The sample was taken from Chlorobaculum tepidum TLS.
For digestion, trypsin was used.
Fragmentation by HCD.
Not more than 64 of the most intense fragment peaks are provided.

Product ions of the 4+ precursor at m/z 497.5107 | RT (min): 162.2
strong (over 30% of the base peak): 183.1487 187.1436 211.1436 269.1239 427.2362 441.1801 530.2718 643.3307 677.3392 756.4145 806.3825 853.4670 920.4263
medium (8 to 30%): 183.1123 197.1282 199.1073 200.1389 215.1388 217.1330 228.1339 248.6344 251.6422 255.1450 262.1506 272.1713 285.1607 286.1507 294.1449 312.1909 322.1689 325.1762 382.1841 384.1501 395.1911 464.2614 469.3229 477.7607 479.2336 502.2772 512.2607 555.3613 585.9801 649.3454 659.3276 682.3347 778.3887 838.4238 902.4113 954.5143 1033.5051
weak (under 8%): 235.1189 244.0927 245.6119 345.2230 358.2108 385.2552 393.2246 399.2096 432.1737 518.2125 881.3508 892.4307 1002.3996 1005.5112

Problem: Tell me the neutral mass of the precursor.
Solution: Neutral mass: 1986.014 Da; formula: (m/z − 1.00728) × 4.

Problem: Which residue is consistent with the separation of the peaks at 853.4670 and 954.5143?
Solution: The separation is 101.0473, consistent with threonine (T) at residue mass 101.0477.

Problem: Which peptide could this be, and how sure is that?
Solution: ERPFFENLTPLFPHSR (0.99)

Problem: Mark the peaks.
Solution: y2 262.1506; y3 399.2096; y4(2+) 248.6344; y5 643.3307; y5(2+) 322.1689; y6 756.4145; y7 853.4670; y7(2+) 427.2362; y7(3+) 285.1607; y8 954.5143; y8(2+) 477.7607; b2 286.1507; b4 530.2718; b5 677.3392; b6 806.3825; b7 920.4263; b8 1033.5051; y3-NH3 382.1841; y4-NH3 479.2336; b2-NH3 269.1239; b4-H2O 512.2607; b5-H2O 659.3276; b7-H2O 902.4113; a4 502.2772; a5 649.3454; a6 778.3887; a7 892.4307; a8 1005.5112; internal PL-CO 183.1487; internal LT-CO 187.1436; internal LT-H2O 197.1282; internal TP 199.1073; internal NL-CO 200.1389; internal PL 211.1436; internal LT 215.1388; internal NL 228.1339; internal PH 235.1189; internal EN 244.0927; internal LTP 312.1909; internal PLF 358.2108

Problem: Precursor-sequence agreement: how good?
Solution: The calculated value is m/z 497.5101, and the resulting error is +1.3 ppm.